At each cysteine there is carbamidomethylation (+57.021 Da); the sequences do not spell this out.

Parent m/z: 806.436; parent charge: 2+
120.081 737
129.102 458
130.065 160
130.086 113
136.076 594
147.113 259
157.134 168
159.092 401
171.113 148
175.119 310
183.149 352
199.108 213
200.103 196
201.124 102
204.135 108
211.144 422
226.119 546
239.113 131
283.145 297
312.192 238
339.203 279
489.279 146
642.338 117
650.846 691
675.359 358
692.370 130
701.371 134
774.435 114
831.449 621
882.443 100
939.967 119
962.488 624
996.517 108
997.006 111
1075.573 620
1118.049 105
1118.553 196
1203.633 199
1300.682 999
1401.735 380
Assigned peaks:
ion	m/z
imm. W	159.092
int AV	171.113
y_1	175.119
a_2	183.149
int PT	199.108
b_2	211.144
int PQ	226.119
b_3	312.192
int PQL	339.203
y_5	489.279
y_12-NH3^2	642.338
y_12^2	650.846
y_6	675.359
y_13-H2O^2	692.370
y_13^2	701.371
y_8	831.449
y_9	962.488
y_10	1075.573
y_11	1203.633
y_12	1300.682
y_13	1401.735
Plausible peptides:
#1 LPTPQLMGVWGSAVR | 99%
Formula: C73H118N20O19S
Matched intensity: 65%
Cleavages seen: 9 of 14
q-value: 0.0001
Precursor neutral mass: 1610.857 Da
Order not fixed by the main ion series: L1-P2, G8-V9, G11-V14

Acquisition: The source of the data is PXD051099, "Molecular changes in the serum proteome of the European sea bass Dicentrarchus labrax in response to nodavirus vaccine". The sample material stems from Dicentrarchus labrax. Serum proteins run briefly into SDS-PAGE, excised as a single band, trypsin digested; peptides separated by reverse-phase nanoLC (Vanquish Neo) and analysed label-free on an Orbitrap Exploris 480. Sample details: material: blood serum. Proteolytic enzyme: trypsin. Data were collected on Orbitrap Exploris 480.